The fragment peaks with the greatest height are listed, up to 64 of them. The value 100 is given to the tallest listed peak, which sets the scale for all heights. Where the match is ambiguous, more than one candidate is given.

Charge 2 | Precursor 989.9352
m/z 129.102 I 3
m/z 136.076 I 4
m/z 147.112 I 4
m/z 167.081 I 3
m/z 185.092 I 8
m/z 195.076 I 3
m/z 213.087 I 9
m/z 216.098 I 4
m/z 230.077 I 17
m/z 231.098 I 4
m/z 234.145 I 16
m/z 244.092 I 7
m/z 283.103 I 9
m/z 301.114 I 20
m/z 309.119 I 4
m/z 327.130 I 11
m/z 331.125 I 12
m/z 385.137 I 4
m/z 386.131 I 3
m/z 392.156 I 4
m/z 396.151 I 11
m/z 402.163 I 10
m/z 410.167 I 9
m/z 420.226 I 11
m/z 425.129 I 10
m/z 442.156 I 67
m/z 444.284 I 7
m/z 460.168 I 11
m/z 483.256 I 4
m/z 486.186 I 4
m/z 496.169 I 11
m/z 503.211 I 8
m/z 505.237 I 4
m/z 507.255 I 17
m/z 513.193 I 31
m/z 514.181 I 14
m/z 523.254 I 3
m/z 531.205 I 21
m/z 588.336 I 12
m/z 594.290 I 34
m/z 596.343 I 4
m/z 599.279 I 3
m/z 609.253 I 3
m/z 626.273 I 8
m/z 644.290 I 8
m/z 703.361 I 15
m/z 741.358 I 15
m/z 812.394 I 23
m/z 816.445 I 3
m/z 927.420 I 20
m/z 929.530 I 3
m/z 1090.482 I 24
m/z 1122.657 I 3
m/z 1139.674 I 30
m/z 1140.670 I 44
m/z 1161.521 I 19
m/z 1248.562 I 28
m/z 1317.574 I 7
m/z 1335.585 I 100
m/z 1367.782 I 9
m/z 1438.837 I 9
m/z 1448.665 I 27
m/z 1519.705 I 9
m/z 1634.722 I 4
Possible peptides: {"ETNDAISSAYDAFSSWSK": "secure"}
Precursor mass error: -1.7 ppm
Share of listed intensity explained: 72%
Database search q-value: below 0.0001
Species: Solanum lycopersicum
Measured neutral mass: 1977.856 Da
Residues the ladder does not order: E1-T2
Interpreted peaks:
m/z 129.102 I 3 y1-H2O
m/z 136.076 I 4 Imm-Y
m/z 147.112 I 4 y1
m/z 167.081 I 3 ?
m/z 185.092 I 8 ?
m/z 195.076 I 3 ?
m/z 213.087 I 9 b2-H2O
m/z 216.098 I 4 int TN
m/z 230.077 I 17 int ND
m/z 231.098 I 4 b2
m/z 234.145 I 16 y2
m/z 244.092 I 7 ?
m/z 283.103 I 9 ?
m/z 301.114 I 20 int NDA
m/z 309.119 I 4 ?
m/z 327.130 I 11 b3-H2O
m/z 331.125 I 12 int TND
m/z 385.137 I 4 ?
m/z 386.131 I 3 ?
m/z 392.156 I 4 ?
m/z 396.151 I 11 ?
m/z 402.163 I 10 int TNDA
m/z 410.167 I 9 ?
m/z 420.226 I 11 y3
m/z 425.129 I 10 ?
m/z 442.156 I 67 b4-H2O
m/z 444.284 I 7 ?
m/z 460.168 I 11 b4
m/z 483.256 I 4 ?
m/z 486.186 I 4 ?
m/z 496.169 I 11 ?
m/z 503.211 I 8 a5
m/z 505.237 I 4 ?
m/z 507.255 I 17 y4
m/z 513.193 I 31 b5-H2O
m/z 514.181 I 14 b5-NH3
m/z 523.254 I 3 ?
m/z 531.205 I 21 b5
m/z 588.336 I 12 ?
m/z 594.290 I 34 y5
m/z 596.343 I 4 ?
m/z 599.279 I 3 ?
m/z 609.253 I 3 ?
m/z 626.273 I 8 b6-H2O
m/z 644.290 I 8 b6
m/z 703.361 I 15 ?
m/z 741.358 I 15 y6
m/z 812.394 I 23 y7
m/z 816.445 I 3 ?
m/z 927.420 I 20 y8
m/z 929.530 I 3 ?
m/z 1090.482 I 24 y9
m/z 1122.657 I 3 ?
m/z 1139.674 I 30 ?
m/z 1140.670 I 44 ?
m/z 1161.521 I 19 y10
m/z 1248.562 I 28 y11
m/z 1317.574 I 7 y12-H2O
m/z 1335.585 I 100 y12
m/z 1367.782 I 9 ?
m/z 1438.837 I 9 ?
m/z 1448.665 I 27 y13
m/z 1519.705 I 9 y14
m/z 1634.722 I 4 y15

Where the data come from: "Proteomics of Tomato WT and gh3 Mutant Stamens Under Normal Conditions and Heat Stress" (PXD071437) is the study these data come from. The biological material was derived from Solanum lycopersicum. The sample: strain: Micro-Tom; material: stamens from 10 mm floral buds. Peptides were produced with trypsin as the protease. Acquisition was done on Q Exactive.